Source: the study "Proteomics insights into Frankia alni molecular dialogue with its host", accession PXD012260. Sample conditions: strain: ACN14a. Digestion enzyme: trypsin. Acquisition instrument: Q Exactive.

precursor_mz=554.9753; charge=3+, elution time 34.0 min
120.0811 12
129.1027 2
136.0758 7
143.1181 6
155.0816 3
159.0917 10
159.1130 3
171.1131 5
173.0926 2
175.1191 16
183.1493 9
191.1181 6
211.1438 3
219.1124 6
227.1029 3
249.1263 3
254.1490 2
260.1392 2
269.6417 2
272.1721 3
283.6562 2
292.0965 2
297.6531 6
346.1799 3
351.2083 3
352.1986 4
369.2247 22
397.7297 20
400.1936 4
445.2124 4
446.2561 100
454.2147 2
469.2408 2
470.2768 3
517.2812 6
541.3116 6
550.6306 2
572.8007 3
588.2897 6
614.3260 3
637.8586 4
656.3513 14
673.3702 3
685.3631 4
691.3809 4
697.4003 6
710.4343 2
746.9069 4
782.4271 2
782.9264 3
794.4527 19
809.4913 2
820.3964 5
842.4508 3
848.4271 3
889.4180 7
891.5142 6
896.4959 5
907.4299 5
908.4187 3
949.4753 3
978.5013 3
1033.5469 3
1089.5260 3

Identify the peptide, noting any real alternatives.
#1 VAFALQHGEHATLLR (prob. 0.99)

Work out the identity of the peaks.
120.0811: Imm-F, 143.1181: a_2+, 171.1131: b_2+, 175.1191: y_1+, 517.2812: y_9++, 572.8007: y_10-NH3++, 637.8586: y_11++, 673.3702: y_12++, 710.4343: y_6+, 746.9069: y_13++, 782.4271: y_14++, 782.9264: y_14++ iso1, 896.4959: y_8+, 1033.5469: y_9+
Apparently also in the isolation window: AGDRPPPESVTWPPR, charge 3, m/z 554.62; its peaks: 272.1721: y_2+, 369.2247: y_3+, 400.1936: b_4+, 656.3513: y_5+, 820.3964: b_8+, 842.4508: y_7+, 907.4299: b_9+